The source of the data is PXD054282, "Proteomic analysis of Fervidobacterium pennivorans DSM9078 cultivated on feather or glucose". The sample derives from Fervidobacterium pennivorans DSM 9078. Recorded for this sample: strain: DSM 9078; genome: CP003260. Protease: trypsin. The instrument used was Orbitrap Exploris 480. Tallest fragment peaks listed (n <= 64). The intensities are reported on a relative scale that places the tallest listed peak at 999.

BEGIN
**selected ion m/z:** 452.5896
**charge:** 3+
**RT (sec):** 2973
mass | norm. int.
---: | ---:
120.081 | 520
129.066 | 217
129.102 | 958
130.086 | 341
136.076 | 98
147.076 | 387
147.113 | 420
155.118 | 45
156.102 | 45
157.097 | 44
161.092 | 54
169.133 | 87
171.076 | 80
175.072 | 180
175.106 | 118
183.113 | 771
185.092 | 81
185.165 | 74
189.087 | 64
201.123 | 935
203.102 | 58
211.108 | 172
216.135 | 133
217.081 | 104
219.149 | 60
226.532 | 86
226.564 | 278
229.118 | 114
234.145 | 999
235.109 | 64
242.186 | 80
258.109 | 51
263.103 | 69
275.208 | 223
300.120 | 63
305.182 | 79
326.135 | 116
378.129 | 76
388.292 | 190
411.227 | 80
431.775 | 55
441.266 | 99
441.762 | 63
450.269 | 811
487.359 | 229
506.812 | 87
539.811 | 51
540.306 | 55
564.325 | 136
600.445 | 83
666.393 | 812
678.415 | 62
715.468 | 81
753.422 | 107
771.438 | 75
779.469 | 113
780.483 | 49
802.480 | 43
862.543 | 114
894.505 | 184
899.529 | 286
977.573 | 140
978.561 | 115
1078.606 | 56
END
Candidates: {"EVDIPVRVVDSK": 0.99}
Mass error: +1.0 ppm
Intensity explained: 52%
Bond coverage: 6 of 11
Protein's organism: Fervidobacterium pennivorans
Neutral mass: 1354.747 Da
Interpreted peaks:
m/z 129.102: y1-H2O
m/z 130.086: y1-NH3
m/z 147.113: y1
m/z 201.123: a2
m/z 211.108: b2-H2O
m/z 216.135: y2-H2O
m/z 229.118: b2
m/z 234.145: y2
m/z 326.135: b3-H2O
m/z 441.266: y8-H2O(2+)
m/z 450.269: y8(2+)
m/z 506.812: y9(2+)
m/z 564.325: y10(2+)
m/z 666.393: int PVRVVD
m/z 802.480: y7
m/z 899.529: y8